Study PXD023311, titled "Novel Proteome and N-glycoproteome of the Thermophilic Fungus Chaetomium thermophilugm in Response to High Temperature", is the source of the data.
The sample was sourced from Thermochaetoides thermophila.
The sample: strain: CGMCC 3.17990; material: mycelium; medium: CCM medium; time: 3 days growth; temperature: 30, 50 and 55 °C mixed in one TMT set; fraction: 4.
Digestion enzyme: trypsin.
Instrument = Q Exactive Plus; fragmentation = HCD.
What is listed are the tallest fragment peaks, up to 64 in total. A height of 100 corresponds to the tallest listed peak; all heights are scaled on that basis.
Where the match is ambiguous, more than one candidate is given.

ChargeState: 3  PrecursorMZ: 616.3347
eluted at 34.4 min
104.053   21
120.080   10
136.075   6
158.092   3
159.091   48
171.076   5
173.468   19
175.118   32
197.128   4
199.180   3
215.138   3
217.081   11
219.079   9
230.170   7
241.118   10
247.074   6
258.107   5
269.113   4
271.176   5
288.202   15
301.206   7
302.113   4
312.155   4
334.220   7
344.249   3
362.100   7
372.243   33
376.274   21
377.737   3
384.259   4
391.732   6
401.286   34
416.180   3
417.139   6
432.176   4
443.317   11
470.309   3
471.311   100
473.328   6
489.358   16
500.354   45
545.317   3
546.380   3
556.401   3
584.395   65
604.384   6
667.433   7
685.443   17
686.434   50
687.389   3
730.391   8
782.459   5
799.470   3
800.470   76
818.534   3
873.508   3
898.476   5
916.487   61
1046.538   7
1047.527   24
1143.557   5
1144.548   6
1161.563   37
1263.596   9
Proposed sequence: [TMT6plex]-AAVLTDMDDWVLIR
Confidence: 99%
Modifications: a TMT 6/10/11-plex tag on the N-terminus | Calculated mass: 1845.9862 Da | Matched intensity: 83% | Protein: ER membrane protein complex subunit 1 (CTHT_0014680, G0S1S9) | Residues: 970-983 | Organism: Chaetomium thermophilum | Observed mass: 1845.982 Da
Interpreted peaks:
b3 471.311
b6 800.470
b4 584.395
y7 916.487
y5 686.434
Imm-W 159.091
y4 500.354
b9 1161.563
y3 401.286
b2 372.243
y1 175.118
y8 1047.527
Imm-M 104.053
b5 685.443
y2 288.202
a3 443.317
int. TD 217.081
y10 1263.596
int. DM-CO 219.079
b8 1046.538
cleaved tag 230.170
b5-H2O 667.433
int. DMD 362.100
b1 301.206
int. DM 247.074
y9-H2O 1144.548
int. DDW 417.139
b6-H2O 782.459
y2-NH3 271.176
y7-H2O 898.476
b9-H2O 1143.557
y3-NH3 384.259
int. DW 302.113
int. LT-H2O 197.128
a2 344.249
a4 556.401
y1-NH3 158.092
int. LT 215.138